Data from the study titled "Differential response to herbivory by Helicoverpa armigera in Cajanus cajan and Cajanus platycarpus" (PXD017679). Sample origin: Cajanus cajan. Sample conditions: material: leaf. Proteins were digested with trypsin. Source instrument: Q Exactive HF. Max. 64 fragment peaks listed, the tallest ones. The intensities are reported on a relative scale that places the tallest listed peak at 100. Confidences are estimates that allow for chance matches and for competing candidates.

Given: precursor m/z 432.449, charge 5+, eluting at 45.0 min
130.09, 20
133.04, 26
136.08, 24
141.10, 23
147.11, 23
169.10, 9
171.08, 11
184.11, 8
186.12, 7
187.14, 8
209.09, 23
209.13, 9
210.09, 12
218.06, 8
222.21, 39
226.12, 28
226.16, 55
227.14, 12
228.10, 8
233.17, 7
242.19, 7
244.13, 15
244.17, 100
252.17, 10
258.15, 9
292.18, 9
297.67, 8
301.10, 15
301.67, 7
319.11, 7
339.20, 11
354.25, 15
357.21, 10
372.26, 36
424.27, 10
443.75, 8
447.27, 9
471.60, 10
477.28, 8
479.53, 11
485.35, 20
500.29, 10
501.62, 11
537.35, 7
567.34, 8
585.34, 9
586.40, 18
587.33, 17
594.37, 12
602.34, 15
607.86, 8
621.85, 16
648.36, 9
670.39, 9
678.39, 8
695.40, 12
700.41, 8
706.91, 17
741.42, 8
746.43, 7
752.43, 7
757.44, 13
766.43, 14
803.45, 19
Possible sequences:
* DKLNK[+57.0215]YGRPLLGC[+57.0215]TIKPK - likely, 70%
* none of these - unlikely, 30%
Peaks accounted for: 244.17 y2, 226.16 y2-H2O, 372.26 y3, 226.12 b2-H2O, 133.04 imm. C(cam), 136.08 imm. Y, 147.11 y1, 130.09 y1-NH3, 485.35 y4, 803.45 y7, 586.40 y5, 706.91 b12^2+, 621.85 b10^2+, 354.25 y3-H2O, 244.13 b2, 301.10 int(GC[+57.0215]T-H2O), 227.14 y2-NH3, 501.62 y13^3+, 339.20 b3-H2O, 424.27 int(GRPL), 471.60 b12^3+, 357.21 b3, 670.39 y12^2+, 447.27 y12^3+, 678.39 b11^2+, 218.06 int(GC[+57.0215]), 319.11 int(GC[+57.0215]T), 746.43 y6, 242.19 int(KL)